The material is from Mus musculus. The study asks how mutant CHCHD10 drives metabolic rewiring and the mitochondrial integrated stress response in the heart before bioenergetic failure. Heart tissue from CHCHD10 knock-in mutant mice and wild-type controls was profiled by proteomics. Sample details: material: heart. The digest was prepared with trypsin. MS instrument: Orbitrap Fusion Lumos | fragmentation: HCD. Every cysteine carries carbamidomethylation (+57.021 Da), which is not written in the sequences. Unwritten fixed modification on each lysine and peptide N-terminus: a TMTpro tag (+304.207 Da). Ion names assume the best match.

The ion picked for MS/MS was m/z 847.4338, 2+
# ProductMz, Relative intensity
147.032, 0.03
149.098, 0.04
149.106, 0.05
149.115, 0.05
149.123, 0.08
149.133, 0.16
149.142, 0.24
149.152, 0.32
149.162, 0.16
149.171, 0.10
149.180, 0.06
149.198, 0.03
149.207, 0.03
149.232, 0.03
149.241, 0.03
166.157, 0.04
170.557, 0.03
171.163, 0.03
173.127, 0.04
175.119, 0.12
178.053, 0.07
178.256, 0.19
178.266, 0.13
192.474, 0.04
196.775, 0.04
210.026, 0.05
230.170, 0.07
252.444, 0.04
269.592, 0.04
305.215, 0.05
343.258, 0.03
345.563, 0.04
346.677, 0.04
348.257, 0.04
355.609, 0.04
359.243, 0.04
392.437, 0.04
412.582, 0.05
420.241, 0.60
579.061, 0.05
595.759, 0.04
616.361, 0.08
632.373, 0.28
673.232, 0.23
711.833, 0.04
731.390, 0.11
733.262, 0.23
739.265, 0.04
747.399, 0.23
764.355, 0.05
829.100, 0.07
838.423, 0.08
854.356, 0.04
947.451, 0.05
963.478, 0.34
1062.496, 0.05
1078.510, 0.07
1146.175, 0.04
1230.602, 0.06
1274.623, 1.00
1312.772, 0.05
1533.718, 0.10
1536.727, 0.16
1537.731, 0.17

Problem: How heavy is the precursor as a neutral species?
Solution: 1692.853 Da, obtained as 2 × (m/z − 1.00728).

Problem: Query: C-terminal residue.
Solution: R = arginine.

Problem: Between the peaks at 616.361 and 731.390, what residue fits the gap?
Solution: The gap amounts to 115.029; the matching residue is aspartate (D) at residue mass 115.027.

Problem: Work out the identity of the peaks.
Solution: y1+ +R (175.12) | y3+ +AL (359.24) | y6+ +TAT (632.37) | y7+ +D (747.40) | y9+ +TD (963.48) | y10+ +D (1078.51) | y12+ +PV (1274.62) | b1+ +D (420.24) | b3+ +PV (616.36) | b4+ +D (731.39) | b6+ +TD (947.45) | b7+ +D (1062.50) | prec-H2O++ (838.42) | tag ion (305.22)

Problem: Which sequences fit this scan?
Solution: DPVDTDDTATALR
Posterior probability: 0.99

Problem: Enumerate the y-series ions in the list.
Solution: y1, y3, y6, y7, y9, y10 and y12.